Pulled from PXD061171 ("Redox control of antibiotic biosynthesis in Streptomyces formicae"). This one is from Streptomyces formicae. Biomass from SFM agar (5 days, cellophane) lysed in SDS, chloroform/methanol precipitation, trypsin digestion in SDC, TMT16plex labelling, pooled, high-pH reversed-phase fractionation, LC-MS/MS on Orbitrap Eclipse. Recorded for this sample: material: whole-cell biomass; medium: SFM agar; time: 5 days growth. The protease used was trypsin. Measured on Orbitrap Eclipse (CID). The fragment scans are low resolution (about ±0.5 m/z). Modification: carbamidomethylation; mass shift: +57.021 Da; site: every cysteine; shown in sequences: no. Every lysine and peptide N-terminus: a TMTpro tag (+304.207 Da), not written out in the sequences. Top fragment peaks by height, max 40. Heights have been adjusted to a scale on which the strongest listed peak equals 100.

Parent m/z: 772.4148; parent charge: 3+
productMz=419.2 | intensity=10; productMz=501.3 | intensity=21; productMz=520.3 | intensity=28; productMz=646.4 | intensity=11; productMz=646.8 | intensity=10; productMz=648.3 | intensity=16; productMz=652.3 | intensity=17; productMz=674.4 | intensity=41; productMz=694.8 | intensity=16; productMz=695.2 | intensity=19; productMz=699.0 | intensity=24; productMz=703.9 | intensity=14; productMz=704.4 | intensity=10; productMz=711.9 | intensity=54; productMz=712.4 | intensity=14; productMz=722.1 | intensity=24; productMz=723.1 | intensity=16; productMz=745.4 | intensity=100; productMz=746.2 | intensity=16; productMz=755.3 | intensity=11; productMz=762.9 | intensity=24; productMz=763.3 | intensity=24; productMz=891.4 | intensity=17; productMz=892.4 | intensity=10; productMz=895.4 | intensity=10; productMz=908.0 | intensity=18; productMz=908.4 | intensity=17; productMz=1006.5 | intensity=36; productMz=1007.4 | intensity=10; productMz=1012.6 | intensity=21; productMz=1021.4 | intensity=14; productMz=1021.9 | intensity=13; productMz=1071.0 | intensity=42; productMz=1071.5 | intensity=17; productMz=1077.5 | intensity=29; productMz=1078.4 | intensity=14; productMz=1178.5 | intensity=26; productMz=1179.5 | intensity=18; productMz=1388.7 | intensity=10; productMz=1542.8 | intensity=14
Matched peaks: 419.2 b1, 501.3 y5, 520.3 b2, 646.4 y12(2+) or b11-H2O(2+), 648.3 y6, 674.4 b4, 695.2 y13(2+), 703.9 b12-H2O(2+), 745.4 a5, 762.9 y15-H2O(2+), 891.4 y8, 892.4 y8 iso1, 908.0 b15(2+), 1006.5 y9, 1007.4 y9 iso1, 1012.6 b18-H2O(2+), 1021.4 b18(2+), 1071.0 b19(2+), 1077.5 y10, 1078.4 y10 iso1, 1178.5 y11, 1179.5 y11 iso1, 1388.7 y13, 1542.8 y15
ID: NTPGVPGPLTADDQFGGLVR (0.99)
Modified residues: only the fixed ones
Elemental formula: C96[13C]7H164N26[15N]2O32
Matched intensity: 66%
Bonds covered: 13 of 19
Protein: Integrin-like protein (KY5_7577, A0A291QMC9)
Residues: 389-408
Order not fixed by the main ion series: P3-G4, P6-G7, P8-L9, D13-Q14, G16-L18